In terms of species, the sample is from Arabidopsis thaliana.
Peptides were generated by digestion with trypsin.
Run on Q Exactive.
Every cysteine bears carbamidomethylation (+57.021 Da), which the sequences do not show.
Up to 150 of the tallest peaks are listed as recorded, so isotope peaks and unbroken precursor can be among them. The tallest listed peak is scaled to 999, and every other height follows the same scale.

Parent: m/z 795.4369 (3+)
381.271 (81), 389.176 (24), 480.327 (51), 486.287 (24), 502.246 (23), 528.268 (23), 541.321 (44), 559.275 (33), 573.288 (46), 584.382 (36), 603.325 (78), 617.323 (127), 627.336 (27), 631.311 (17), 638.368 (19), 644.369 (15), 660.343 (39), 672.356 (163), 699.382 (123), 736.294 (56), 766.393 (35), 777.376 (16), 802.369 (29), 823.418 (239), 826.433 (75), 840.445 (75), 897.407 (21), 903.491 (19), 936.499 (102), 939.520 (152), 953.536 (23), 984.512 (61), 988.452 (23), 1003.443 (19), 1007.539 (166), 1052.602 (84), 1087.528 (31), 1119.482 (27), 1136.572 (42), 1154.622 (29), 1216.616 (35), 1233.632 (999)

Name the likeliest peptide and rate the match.
WAMLAVPGILVPEALGYGNWVK, probability 99%

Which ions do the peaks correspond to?
502.246  b4
573.288  b5
603.325  y5
617.323  y11^2
631.311  internal PEALGY
672.356  b6
766.393  y6
823.418  y7
826.433  b8
936.499  y8
939.520  b9
1007.539  y9
1052.602  b10
1136.572  y10
1216.616  y11-NH3
1233.632  y11

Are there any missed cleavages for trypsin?
Missed cleavages: none.